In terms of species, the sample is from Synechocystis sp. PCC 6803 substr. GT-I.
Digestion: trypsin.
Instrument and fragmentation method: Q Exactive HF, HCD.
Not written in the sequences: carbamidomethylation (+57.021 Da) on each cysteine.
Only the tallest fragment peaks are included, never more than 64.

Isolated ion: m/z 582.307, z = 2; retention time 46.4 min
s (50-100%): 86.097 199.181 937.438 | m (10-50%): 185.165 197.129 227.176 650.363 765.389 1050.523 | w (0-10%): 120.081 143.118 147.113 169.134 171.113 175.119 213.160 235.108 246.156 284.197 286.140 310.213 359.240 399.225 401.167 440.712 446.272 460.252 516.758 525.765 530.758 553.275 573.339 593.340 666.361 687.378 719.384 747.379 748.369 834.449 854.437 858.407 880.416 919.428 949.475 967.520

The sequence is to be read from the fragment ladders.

Precursor at m/z 582.307 and 2+, hence neutral mass 1162.599 Da.

y series, reading in from the C-terminus, initial value water plus a proton (19.018):
y1 175.119: +156.101 = R
y2 246.156: +71.037 = A
y3 359.240: +113.084 = L/I
y4 446.272: +87.032 = S
y5 593.340: +147.068 = F
y6 650.363: +57.023 = G
y7 765.389: +115.026 = maybe D
y8 880.416: +115.027 = D
y9 937.438: +57.022 = G
y10 1050.523: +113.085 = L/I
Delta (MH+ - last y): 113.08 = L/I

The b ladder begins at 1.007 (a proton) and is read from the N-terminus:
b2 227.176: +226.169 = maybe L/I + L/I
b3 284.197: +57.021 = G
b4 399.225: +115.028 = D

Partial sequence: LLGD[gap 115.026]GFSLAR. Any L could be I.

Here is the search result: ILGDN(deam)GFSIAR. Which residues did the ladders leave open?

Gap 115.026 -> N(deam) (115.027)
The whole peptide comes to 1162.598 Da, against 1162.599 measured.

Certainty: almost certain
Peak annotations: 86.097: L/I immonium, 120.081: F immonium, 143.118: int. LG-CO, 171.113: int. LG, 175.119: y1+, 199.181: a2+, 227.176: b2+, 235.108: int. FS, 246.156: y2+, 284.197: b3+, 286.140: int. LGD, 359.240: y3+, 399.225: b4+, 401.167: int. LGDN(deam), 440.712: y8++, 446.272: y4+, 516.758: y10-H2O++, 525.765: y10++, 593.340: y5+, 650.363: y6+, 747.379: y7-H2O+, 748.369: y7-NH3+, 765.389: y7+, 880.416: y8+, 919.428: y9-H2O+, 937.438: y9+, 1050.523: y10+